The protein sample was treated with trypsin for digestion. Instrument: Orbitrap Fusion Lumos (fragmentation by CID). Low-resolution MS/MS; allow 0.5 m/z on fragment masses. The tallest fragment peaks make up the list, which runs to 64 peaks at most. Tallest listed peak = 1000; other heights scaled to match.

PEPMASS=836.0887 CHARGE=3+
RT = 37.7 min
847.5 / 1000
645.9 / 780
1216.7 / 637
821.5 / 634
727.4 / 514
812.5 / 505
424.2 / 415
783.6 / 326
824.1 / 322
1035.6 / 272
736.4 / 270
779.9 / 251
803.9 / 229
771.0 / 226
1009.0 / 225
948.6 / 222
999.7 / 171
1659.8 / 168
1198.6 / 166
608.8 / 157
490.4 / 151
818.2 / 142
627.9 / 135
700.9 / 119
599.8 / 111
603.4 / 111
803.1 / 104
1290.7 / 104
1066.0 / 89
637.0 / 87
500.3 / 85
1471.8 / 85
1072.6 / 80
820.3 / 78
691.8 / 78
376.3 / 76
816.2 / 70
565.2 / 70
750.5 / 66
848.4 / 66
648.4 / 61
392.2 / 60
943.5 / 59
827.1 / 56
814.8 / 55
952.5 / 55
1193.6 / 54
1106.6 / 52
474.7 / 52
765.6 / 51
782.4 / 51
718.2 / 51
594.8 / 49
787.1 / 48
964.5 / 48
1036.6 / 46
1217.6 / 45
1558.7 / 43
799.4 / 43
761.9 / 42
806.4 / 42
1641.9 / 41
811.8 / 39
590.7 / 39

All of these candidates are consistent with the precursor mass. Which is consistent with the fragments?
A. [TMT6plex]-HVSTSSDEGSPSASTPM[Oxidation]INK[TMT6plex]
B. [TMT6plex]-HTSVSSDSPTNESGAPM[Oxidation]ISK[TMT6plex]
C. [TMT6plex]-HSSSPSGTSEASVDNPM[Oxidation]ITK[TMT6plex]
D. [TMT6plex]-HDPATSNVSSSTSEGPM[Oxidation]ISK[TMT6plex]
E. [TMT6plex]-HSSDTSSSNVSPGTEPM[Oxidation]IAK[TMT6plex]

A, peptide [TMT6plex]-HVSTSSDEGSPSASTPM[Oxidation]INK[TMT6plex]. Number of matched b and y ions: 29 for A, 12 for B, 10 for C, 6 for D and 5 for E.

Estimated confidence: 99%
Fragment matches:
376.3 y(1)
424.2 y(5)++
490.4 y(2)
599.8 b(10)-H2O++
603.4 y(3)
608.8 b(10)++
637.0 y(10)-H2O++
645.9 y(10)++
648.4 b(11)-H2O++
700.9 b(12)++
727.4 b(13)-H2O++
736.4 b(13)++
750.5 y(4)
771.0 b(14)-H2O++
779.9 b(14)++
782.4 y(13)++
821.5 b(15)-H2O++
847.5 y(5)
848.4 y(5) M+1
943.5 b(7)
948.6 y(6)
952.5 b(17)++
1009.0 b(18)++
1035.6 y(7)
1036.6 y(7) M+1
1066.0 b(19)++
1072.6 b(8)
1106.6 y(8)
1193.6 y(9)
1198.6 b(10)-H2O
1216.7 b(10)
1217.6 b(10) M+1
1290.7 y(10)
1471.8 b(13)
1558.7 b(14)
1641.9 b(15)-H2O
1659.8 b(15)